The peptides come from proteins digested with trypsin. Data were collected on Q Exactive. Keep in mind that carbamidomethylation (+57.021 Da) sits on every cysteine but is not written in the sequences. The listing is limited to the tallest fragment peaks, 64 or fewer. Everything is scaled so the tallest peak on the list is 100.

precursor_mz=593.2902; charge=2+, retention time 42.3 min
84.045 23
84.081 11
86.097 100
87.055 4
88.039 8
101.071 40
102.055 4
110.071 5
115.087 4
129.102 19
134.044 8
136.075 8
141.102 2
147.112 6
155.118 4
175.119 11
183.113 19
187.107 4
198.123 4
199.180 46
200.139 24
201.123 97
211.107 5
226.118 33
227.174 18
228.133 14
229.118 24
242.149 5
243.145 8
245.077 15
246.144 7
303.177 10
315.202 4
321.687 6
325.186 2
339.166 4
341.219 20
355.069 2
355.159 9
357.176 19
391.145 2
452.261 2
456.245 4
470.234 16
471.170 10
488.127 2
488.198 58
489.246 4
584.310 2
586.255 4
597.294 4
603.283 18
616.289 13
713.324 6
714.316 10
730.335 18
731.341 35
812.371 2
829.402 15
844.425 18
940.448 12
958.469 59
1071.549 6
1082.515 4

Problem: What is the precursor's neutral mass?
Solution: Evaluating 2 × (m/z − 1.00728) gives 1184.566 Da.

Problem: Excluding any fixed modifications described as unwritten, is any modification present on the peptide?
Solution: Negative.

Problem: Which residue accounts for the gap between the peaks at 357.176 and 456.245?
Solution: Observed difference: 99.069. Matching residue: valine (V). Residue mass: 99.068.

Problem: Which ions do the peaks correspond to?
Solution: {"134.044": "y1", "391.145": "y3", "488.198": "y4", "616.289": "y5", "730.335": "y6", "829.402": "y7", "229.118": "b2", "357.176": "b3", "456.245": "b4", "245.077": "y2-H2O", "471.170": "y4-NH3", "812.371": "y7-NH3", "470.234": "y8-H2O²⁺", "211.107": "b2-H2O", "339.166": "b3-H2O", "88.039": "a1", "201.123": "a2", "198.123": "internal PQ-CO", "200.139": "internal QV-CO", "226.118": "internal PQ", "228.133": "internal QV", "242.149": "internal LQ", "243.145": "internal NK", "355.159": "internal PQE", "84.045": "imm(E-H2O)", "84.081": "imm(K-NH3)", "86.097": "imm(L/I)", "87.055": "imm(N)", "101.071": "imm(Q)", "102.055": "imm(E)"}

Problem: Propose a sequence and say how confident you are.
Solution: DLQVNKPQED (0.99)
Likely interfering peptide: IINIQNGEQR, charge 2, m/z 592.82; its peaks: y1 175.119, b2 227.174, y2 303.177, b3 341.219, y5 603.283, y6 731.341, y7 844.425, y8 958.469, y9 1071.549